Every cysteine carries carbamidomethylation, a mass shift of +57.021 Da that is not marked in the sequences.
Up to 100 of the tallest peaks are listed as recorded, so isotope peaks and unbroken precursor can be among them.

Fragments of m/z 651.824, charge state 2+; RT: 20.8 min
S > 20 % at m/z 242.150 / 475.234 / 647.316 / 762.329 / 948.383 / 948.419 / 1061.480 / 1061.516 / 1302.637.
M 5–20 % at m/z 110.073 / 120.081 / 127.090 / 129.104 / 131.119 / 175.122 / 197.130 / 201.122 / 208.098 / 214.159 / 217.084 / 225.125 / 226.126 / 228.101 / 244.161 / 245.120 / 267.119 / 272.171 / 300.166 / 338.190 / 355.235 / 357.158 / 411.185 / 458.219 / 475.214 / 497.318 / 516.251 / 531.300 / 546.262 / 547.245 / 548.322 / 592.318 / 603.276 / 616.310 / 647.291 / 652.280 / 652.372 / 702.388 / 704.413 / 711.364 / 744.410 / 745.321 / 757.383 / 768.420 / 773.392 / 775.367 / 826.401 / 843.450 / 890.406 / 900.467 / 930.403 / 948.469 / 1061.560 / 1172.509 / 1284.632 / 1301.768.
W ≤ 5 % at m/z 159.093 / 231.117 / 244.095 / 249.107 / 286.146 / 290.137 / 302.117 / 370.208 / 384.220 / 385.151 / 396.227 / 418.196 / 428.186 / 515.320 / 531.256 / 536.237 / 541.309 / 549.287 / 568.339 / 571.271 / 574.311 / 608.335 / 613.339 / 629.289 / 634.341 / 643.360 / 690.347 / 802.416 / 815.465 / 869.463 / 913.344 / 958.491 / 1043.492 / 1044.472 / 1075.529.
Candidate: LQIWDTAGQDR (0.99)
Modified residues: none; Molecular formula: C56H87N17O19; Explained intensity: 46%; Source protein: Ras-related protein RABD2a (TASK_LOCUS3807, A0A0R3W206); Neutral mass: 1301.633 Da; Stretches of unproven order: L1-Q2, G8-D10
Ions assigned: 159.093: immonium W, 175.122: y(1), 214.159: a(2), 217.084: internal DT, 225.125: b(2)-NH3, 226.126: b(2)-NH3 iso1, 242.150: b(2), 244.095: internal QD, 355.235: b(3), 475.234: y(4), 531.256: y(9)++, 541.309: b(4), 546.262: y(5), 629.289: y(6)-H2O, 647.316: y(6), 745.321: y(7)-NH3, 757.383: b(6), 762.329: y(7), 930.403: y(8)-H2O, 948.419: y(8), 1043.492: y(9)-H2O, 1044.472: y(9)-NH3, 1061.516: y(9)

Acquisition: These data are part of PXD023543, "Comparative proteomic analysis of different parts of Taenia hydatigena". The material is from Taenia hydatigena. The protease here was trypsin. Data were collected on TripleTOF 5600.